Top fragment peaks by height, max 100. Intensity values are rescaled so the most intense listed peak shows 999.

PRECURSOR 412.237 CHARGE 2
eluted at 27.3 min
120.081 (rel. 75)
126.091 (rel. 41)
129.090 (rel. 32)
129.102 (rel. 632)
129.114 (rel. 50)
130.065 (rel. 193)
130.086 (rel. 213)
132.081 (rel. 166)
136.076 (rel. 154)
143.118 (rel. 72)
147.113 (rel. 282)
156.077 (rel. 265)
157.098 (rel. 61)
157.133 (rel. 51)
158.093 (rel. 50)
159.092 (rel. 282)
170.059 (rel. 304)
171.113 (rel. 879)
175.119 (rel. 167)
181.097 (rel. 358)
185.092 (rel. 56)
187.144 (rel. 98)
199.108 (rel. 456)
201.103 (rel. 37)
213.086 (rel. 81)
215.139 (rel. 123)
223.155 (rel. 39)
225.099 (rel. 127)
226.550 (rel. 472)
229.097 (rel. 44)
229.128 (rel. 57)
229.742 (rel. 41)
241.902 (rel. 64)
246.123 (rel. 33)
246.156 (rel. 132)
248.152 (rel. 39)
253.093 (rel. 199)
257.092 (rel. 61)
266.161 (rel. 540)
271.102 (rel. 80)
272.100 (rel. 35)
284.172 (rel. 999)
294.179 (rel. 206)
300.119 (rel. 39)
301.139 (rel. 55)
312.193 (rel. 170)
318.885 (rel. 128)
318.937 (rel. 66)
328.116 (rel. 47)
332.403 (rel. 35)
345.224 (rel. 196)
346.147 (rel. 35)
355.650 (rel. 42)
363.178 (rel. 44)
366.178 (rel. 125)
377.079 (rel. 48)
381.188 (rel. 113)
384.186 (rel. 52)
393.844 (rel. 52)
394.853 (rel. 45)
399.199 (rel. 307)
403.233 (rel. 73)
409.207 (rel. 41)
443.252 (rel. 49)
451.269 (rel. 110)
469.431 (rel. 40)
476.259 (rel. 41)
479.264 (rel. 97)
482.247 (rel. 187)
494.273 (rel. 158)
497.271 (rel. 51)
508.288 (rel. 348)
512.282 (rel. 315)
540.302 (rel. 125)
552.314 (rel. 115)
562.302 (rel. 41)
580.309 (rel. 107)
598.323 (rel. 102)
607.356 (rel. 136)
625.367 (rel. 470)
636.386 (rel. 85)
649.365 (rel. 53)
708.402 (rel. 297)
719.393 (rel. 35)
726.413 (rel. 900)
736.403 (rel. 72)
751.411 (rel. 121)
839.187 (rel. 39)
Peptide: PTLIDHK - 0.99
Modified residues: none | Molecular formula: C37H62N10O11 | Bond coverage: 6 of 6 | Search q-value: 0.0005 | Protein match: glutathione transferase (DAEQUDRAFT_767767, A0A165N8Z9) | Location: 59-65 | Cleavage: one end was not made by the enzyme
Fragment assignments: y2 (284.172), y6 (726.413), a2 (171.113), y1-18 (129.102), y2-18 (266.161), y5 (625.367), b2 (199.108), b2-18 (181.097), y4 (512.282), y3 (399.199), y6-18 (708.402), y1 (147.113), y1-17 (130.086), b3-18 (294.179), int. DH (253.093), b3 (312.193), y4-18 (494.273), y5-18 (607.356), int. DH-28 (225.099), b5 (540.302), int. IDH (366.178), int. TL (215.139), y3-18 (381.188), int. TL-28 (187.144), int. LIDH (479.264), prec-18^2 (403.233), int. TLID (443.252)

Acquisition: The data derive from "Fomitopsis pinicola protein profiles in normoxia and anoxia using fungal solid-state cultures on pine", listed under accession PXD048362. Material from Fomitopsis pinicola was analysed. enzyme=trypsin. Spectrometer: Orbitrap Exploris 480.